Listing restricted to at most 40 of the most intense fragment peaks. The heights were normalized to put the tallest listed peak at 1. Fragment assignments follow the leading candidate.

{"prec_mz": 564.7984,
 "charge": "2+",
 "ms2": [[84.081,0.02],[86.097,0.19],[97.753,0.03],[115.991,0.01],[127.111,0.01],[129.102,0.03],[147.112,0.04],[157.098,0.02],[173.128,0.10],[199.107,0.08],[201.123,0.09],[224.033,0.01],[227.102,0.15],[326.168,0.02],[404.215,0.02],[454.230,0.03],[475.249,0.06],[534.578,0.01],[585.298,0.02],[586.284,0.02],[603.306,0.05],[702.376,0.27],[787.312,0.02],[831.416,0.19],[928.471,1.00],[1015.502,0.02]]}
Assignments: immonium K-NH3 at 84.081, immonium L/I at 86.097, y1-H2O+ at 129.102, y1+ at 147.112, a2+ at 173.128, PE-CO internal at 199.107, b2+ at 201.123, PE internal at 227.102, PEV internal at 326.168, y3+ at 404.215, PEVQ internal at 454.230, y4+ at 475.249, y5-H2O+ at 585.298, y5-NH3+ at 586.284, y5+ at 603.306, y6+ at 702.376, y7+ at 831.416, y8+ at 928.471, y9+ at 1015.502
Interpretation: ISPEVQAQEK
Probability: 99%
Calculated mass: 1127.5823 Da
Intensity explained: 95%
Source protein: Polysaccharide lyase (BKM63_19795, A0A1J7CF96)
Residues: 26-35
Organism: Flavobacterium johnsoniae

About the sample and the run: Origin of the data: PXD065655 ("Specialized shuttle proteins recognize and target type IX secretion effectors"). The sample was prepared from Flavobacterium johnsoniae. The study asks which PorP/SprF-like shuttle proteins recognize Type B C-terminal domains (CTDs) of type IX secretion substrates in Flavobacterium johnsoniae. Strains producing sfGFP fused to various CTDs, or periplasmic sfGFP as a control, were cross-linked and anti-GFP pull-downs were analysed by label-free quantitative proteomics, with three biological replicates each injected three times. Recorded for this sample: strain: CJ1827 (streptomycin-resistant derivative of ATCC 17061); material: cell lysate; medium: Casitone Yeast Extract (CYE); extract: anti-GFP co-immunoprecipitation after DSSO cross-linking. Proteolysis was carried out with trypsin. Acquisition instrument: Q Exactive Plus. Fragment m/z values are singly charged equivalents where a charge could be assigned, and as recorded otherwise.